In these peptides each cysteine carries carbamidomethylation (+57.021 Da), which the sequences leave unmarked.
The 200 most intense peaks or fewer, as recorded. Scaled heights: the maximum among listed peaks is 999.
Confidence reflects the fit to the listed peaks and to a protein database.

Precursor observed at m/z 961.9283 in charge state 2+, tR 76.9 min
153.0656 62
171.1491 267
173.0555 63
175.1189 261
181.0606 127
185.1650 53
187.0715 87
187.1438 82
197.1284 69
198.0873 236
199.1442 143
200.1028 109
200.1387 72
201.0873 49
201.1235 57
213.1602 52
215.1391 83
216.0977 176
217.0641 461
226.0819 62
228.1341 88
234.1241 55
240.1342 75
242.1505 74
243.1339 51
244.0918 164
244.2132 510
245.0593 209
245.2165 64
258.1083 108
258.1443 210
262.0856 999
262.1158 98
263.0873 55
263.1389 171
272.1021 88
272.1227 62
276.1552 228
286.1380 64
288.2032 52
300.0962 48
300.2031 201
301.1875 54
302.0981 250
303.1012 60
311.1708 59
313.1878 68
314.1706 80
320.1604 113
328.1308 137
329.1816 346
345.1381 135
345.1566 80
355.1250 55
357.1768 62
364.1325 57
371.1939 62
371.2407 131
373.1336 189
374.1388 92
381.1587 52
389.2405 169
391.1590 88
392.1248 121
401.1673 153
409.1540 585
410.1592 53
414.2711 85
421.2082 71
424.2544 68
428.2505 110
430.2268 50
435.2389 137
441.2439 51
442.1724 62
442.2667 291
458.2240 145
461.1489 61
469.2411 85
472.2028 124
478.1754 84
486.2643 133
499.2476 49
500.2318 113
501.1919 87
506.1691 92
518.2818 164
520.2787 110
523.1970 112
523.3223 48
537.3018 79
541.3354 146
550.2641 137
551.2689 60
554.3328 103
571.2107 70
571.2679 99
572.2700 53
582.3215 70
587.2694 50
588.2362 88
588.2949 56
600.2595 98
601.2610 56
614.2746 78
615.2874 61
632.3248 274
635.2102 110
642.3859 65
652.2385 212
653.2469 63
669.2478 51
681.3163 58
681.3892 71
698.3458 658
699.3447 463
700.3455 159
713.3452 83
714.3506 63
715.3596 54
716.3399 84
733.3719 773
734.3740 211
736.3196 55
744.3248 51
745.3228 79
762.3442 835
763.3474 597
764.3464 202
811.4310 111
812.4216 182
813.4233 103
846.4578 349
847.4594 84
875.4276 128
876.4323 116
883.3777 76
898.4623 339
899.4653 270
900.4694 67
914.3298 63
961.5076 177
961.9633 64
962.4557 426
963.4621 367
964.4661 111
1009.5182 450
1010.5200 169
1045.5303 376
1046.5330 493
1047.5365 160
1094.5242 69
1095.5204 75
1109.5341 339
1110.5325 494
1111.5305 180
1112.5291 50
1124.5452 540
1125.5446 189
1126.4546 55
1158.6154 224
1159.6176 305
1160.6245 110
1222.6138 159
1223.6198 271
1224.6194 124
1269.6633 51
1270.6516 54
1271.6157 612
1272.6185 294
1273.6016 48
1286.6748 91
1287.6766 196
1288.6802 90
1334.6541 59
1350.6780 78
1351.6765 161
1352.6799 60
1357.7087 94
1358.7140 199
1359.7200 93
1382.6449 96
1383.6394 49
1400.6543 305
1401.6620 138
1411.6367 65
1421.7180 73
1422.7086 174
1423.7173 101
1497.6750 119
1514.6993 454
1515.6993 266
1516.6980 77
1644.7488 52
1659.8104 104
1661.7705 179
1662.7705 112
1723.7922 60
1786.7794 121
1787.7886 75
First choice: M(+15.99)NFNEFDYITNEIEK
Est. probability: 99%
Next best: none
Formula: C85H123N19O30S; Matched intensity: 34%; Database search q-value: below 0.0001; Taxon: Entamoeba histolytica
Peak identities:
262.09,b2
733.37,y6
1271.62,y10
409.15,b3
1124.55,y9
1514.70,y12
1009.52,y8
846.46,y7
329.18,int ITN
1400.65,y11
1272.62,y10 13C
632.32,y5
1515.70,y12 13C
198.09,b2-CH4SO
276.16,y2
652.24,b5
734.37,y6 13C
258.14,y2-H2O
245.06,b2-NH3
1125.54,y9 13C
1661.77,y13
389.24,y3
1010.52,y8 13C
518.28,y4
458.22,int ITNE
1401.66,y11 13C
345.14,int TNE
392.12,b3-NH3
1497.68,y12-NH3
523.20,b4
1662.77,y13 13C
635.21,b5-NH3
1382.64,y11-H2O
506.17,b4-NH3
391.16,int FNE
847.46,y7 13C
716.34,y6-NH3
345.16,b3-CH4SO
1516.70,y12 13C2
914.33,b7
653.25,b5 13C
357.18,int NEI
311.17,int ITN-H2O
263.09,b2 13C
410.16,b3 13C
1644.75,y13-NH3
381.16,a3
1383.64,y11-H2O 13C
Probably co-isolated: VVDGEAQLFSIPDDLM(+15.99)R [z=2] - y1 175.12, b2 199.14, b3 314.17, b4 371.19, y3 435.24, b5 500.23, y4 550.26, b6 571.27, y6 762.34, y7 875.43, y8 962.46, y9 1109.53, y10 1222.61, y11 1350.68, y12 1421.72

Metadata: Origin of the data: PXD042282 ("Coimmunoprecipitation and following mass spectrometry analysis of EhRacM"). Source species: Entamoeba histolytica HM-1:IMSS. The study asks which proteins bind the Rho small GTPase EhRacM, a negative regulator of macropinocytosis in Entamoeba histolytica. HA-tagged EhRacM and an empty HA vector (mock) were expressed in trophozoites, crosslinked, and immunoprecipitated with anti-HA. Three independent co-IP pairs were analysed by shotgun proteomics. Sample details: strain: HM-1:IMSS; material: trophozoites; genotype: empty vector (pEhEx-HA mock); treatment: DSP crosslinking; medium: BIS medium; extract: anti-HA co-immunoprecipitation eluate. The proteins had been digested by trypsin. The mass spectrometer used for acquisition was Orbitrap Fusion Lumos.